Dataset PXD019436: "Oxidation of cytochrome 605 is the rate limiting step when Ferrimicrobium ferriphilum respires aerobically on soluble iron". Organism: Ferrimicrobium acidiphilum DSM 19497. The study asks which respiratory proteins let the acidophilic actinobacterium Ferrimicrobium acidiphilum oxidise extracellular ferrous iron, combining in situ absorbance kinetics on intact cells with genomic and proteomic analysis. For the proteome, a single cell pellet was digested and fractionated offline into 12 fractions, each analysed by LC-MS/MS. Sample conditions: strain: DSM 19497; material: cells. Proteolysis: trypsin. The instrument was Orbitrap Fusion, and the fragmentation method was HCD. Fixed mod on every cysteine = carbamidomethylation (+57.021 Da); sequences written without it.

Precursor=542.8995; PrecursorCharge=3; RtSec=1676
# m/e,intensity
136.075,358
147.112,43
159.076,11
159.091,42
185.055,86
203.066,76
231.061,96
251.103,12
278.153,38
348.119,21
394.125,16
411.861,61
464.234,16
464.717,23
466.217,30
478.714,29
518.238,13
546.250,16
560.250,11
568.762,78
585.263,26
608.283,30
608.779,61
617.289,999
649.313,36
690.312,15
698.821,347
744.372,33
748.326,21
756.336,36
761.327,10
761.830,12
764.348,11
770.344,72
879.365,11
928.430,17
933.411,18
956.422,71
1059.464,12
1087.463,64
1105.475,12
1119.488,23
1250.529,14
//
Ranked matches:
1. DDYPTRDDANWMK | 99%
Chemical formula: C69H99N19O25S
Calculated monoisotopic mass: 1625.6780 Da
Precursor error: -0.8 ppm
Share of listed intensity explained: 82%
Protein: Succinate dehydrogenase flavoprotein subunit (sdhA, A0A0D8FVX5)
Protein positions: 540-552
Annotated peaks: 136.075 imm(Y), 147.112 y1, 159.091 imm(W), 203.066 a2, 231.061 b2, 278.153 y2, 394.125 b3, 411.861 y10+++, 464.234 y3, 466.217 y11+++, 518.238 y8++, 560.250 y9-NH3++, 568.762 y9++, 585.263 internal-PTRDD, 608.283 y10-H2O++, 608.779 y10-NH3++, 617.289 y10++, 649.313 y5, 690.312 y11-NH3++, 698.821 y11++, 748.326 b6, 756.336 y12++, 764.348 y6, 879.365 y7, 1119.488 y9-NH3